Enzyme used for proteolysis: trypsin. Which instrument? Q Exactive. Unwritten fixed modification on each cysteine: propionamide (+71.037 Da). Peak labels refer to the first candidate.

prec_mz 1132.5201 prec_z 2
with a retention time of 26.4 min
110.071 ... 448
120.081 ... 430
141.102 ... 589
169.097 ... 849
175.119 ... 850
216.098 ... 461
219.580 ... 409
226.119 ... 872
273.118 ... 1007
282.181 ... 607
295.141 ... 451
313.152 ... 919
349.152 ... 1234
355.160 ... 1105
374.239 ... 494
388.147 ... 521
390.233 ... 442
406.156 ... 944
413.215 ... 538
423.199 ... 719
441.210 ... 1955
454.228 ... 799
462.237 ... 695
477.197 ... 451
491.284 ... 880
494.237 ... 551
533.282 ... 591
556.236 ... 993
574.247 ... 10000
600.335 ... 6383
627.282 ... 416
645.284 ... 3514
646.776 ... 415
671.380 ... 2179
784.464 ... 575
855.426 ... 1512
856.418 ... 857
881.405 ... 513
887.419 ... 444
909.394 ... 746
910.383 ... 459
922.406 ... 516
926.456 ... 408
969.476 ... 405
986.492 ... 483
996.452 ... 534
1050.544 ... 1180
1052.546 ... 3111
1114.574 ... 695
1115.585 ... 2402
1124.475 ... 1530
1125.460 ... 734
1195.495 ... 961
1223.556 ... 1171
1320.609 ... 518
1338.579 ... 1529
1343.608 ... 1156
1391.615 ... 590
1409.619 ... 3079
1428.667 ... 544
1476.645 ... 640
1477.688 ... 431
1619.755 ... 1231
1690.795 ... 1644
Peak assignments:
| m/z | ion |
|---|---|
| 406.156 | y5+ |
| 477.197 | y6+ +A |
| 574.247 | y7+ +P |
| 645.284 | y8+ +A |
| 855.426 | y10+ +PI |
| 926.456 | y11+ +A |
| 909.394 | b8+ |
| 1124.475 | b10+ +SQ |
| 1223.556 | b11+ +V |
| 1338.579 | b12+ +D |
| 1409.619 | b13+ +A |
| 1619.755 | b15+ +PI |
| 1690.795 | b16+ +A |
| 388.147 | y5-H2O+ |
| 556.236 | y7-H2O+ |
| 1391.615 | b13-H2O+ |
| 881.405 | a8+ |
| 141.102 | int AP-CO |
| 169.097 | int AP |
| 216.098 | int SQ |
| 226.119 | int PAG |
| 273.118 | int AGSG |
| 282.181 | int API |
| 313.152 | int PAGS |
| 441.210 | int PAGSGA |
| 110.071 | imm(H) |
Rank 1: LTPDSEEHSQVDAPIAPAGSGAD
Confidence in the match: 90%
Other candidates: none
Chemical formula: C94H146N26O39; Calculated mass: 2263.0240 Da; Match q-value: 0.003; Observed mass: 2263.026 Da; Order not shown by the fragments: L1-H8, S9-Q10, P14-I15, G19-D23